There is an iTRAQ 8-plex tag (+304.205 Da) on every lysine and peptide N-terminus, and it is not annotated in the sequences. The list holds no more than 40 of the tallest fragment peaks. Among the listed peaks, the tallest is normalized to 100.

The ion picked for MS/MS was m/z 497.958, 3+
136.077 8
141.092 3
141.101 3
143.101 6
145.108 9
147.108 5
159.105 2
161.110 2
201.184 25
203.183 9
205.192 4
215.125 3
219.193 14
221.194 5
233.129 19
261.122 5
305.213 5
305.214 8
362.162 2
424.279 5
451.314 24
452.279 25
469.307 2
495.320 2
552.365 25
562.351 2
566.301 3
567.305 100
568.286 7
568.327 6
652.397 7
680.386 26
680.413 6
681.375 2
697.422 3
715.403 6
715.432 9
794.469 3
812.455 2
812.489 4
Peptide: FDLPYTK, probability 0.99
Matched intensity: 66%
Bond coverage: 6 of 6
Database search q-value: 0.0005
Protein: Fucose isomerase (TEU_05720, A0A097QTQ1)
Location: 159-165
Peak annotations:
136.077 8 immonium Y
141.092 3 none
141.101 3 none
143.101 6 none
145.108 9 none
147.108 5 none
159.105 2 none
161.110 2 none
201.184 25 none
203.183 9 none
205.192 4 none
215.125 3 none
219.193 14 none
221.194 5 none
233.129 19 internal PY-CO
261.122 5 internal PY
305.213 5 intact tag
305.214 8 none
362.162 2 none
424.279 5 a1
451.314 24 y1
452.279 25 b1
469.307 2 none
495.320 2 none
552.365 25 y2
562.351 2 none
566.301 3 none
567.305 100 b2
568.286 7 none
568.327 6 none
652.397 7 a3
680.386 26 b3
680.413 6 none
681.375 2 none
697.422 3 y3-H2O
715.403 6 none
715.432 9 y3
794.469 3 y4-H2O
812.455 2 none
812.489 4 y4

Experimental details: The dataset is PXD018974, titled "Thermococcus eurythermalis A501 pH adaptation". The biological source of the sample is Thermococcus eurythermalis. The proteome of the piezophilic hyperthermophilic archaeon Thermococcus eurythermalis A501 was profiled to study cross-stress adaptation. This dataset covers pH adaptation: cells grown at low pH (pH 4) or high pH (pH 9), compared with optimal conditions (85°C, pH 7, 2.3% NaCl), with four replicate cultures per condition quantified by 8-plex iTRAQ. Recorded for this sample: strain: A501; material: cells; medium: Thermococcales rich medium; time: mid-exponential phase; mixed conditions: pH 4, pH 7 (control), pH 9; genome: CP008887-CP008888. The proteins were cleaved with trypsin. Run on TripleTOF 5600.